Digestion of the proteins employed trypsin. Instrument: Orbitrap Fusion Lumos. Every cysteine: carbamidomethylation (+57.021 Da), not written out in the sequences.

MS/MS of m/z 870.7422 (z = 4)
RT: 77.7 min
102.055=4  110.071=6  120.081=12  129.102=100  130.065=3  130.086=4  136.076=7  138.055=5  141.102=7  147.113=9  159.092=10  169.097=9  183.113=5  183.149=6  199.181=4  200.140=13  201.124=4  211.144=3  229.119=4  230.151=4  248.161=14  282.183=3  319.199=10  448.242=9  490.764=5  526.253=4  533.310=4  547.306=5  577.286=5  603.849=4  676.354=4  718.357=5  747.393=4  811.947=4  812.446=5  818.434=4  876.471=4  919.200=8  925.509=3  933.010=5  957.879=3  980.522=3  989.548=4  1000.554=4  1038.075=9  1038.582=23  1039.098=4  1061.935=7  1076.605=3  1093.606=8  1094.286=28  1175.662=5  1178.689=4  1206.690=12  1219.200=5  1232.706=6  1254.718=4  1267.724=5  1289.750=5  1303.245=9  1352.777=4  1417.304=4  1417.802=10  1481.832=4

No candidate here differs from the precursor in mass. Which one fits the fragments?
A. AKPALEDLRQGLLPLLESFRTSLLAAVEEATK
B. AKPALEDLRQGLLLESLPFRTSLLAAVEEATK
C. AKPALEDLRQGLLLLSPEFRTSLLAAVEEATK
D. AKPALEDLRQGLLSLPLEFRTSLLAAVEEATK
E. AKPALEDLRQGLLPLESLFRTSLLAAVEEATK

A: AKPALEDLRQGLLPLLESFRTSLLAAVEEATK.

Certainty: 99%
Peaks accounted for:
mz,ion
129.102,y1-H2O
1094.286,y30^3+
248.161,y2
200.140,b2
120.081,Imm-F
319.199,y3
1038.075,y19^2+
147.113,y1
448.242,y4
919.200,y25^3+
1061.935,y29^3+
577.286,y5
933.010,y17^2+
183.113,b2-NH3
812.446,y15^2+ isotope
1000.554,y27^3+
818.434,y8
102.055,Imm-E
526.253,internal-PALED
130.086,y1-NH3
989.548,y18^2+
876.471,y16^2+
747.393,y7
676.354,y6
230.151,y2-H2O
811.947,y15^2+
282.183,internal-PAL